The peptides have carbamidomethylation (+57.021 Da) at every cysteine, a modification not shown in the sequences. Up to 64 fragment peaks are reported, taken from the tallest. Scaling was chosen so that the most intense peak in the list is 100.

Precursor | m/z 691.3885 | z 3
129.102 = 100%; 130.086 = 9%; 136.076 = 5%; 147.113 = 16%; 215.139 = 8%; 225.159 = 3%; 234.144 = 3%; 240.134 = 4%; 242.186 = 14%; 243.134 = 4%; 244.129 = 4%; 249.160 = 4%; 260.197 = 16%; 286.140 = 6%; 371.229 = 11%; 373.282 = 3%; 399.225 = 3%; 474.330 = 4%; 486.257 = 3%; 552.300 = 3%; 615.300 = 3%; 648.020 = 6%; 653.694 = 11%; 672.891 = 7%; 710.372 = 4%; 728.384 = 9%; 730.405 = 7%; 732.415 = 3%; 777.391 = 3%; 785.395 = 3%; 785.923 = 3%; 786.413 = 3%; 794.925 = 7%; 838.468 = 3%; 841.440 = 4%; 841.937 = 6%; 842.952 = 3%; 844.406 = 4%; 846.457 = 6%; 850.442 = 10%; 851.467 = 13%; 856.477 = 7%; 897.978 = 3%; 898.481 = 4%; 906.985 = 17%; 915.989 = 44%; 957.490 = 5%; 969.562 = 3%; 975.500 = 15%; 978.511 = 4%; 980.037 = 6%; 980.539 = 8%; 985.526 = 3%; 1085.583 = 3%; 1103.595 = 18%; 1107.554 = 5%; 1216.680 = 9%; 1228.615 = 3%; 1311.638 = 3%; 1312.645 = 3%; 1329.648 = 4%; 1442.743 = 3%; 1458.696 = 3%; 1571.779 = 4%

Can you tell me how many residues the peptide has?
The peptide is 17 residues long.

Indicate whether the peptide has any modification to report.
Yes, this peptide carries deamidation on N11.

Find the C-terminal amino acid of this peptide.
Lysine (K).

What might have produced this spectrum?
KIEEIIMDLEN(+0.98)KEILIK (confidence 98%)

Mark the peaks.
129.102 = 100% y1-H2O; 130.086 = 9% y1-NH3; 136.076 = 5% unknown; 147.113 = 16% y1; 215.139 = 8% unknown; 225.159 = 3% b2-NH3; 234.144 = 3% unknown; 240.134 = 4% unknown; 242.186 = 14% b2; 243.134 = 4% unknown; 244.129 = 4% unknown; 249.160 = 4% unknown; 260.197 = 16% y2; 286.140 = 6% unknown; 371.229 = 11% b3; 373.282 = 3% y3; 399.225 = 3% unknown; 474.330 = 4% unknown; 486.257 = 3% int(LEN(+0.98)K); 552.300 = 3% unknown; 615.300 = 3% unknown; 648.020 = 6% unknown; 653.694 = 11% unknown; 672.891 = 7% unknown; 710.372 = 4% unknown; 728.384 = 9% unknown; 730.405 = 7% y12 2+; 732.415 = 3% unknown; 777.391 = 3% unknown; 785.395 = 3% b13-NH3 2+; 785.923 = 3% unknown; 786.413 = 3% unknown; 794.925 = 7% unknown; 838.468 = 3% unknown; 841.440 = 4% b14-H2O 2+; 841.937 = 6% b14-NH3 2+; 842.952 = 3% y14-NH3 2+; 844.406 = 4% unknown; 846.457 = 6% unknown; 850.442 = 10% b14 2+; 851.467 = 13% y14 2+; 856.477 = 7% unknown; 897.978 = 3% b15-H2O 2+; 898.481 = 4% b15-NH3 2+; 906.985 = 17% b15 2+; 915.989 = 44% y15 2+; 957.490 = 5% unknown; 969.562 = 3% y8-H2O; 975.500 = 15% unknown; 978.511 = 4% unknown; 980.037 = 6% unknown; 980.539 = 8% unknown; 985.526 = 3% unknown; 1085.583 = 3% b9; 1103.595 = 18% unknown; 1107.554 = 5% unknown; 1216.680 = 9% unknown; 1228.615 = 3% unknown; 1311.638 = 3% b11-H2O; 1312.645 = 3% b11-NH3; 1329.648 = 4% b11; 1442.743 = 3% unknown; 1458.696 = 3% unknown; 1571.779 = 4% unknown

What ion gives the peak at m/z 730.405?
The annotation at m/z 730.405 is y12 2+, which stands for the last 12 residues (IMDLENKEILIK), charge 2+.

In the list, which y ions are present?
y1, y2, y3, y12, y14 and y15.

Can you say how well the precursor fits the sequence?
Theory gives m/z 691.3902; the error is then -2.4 ppm.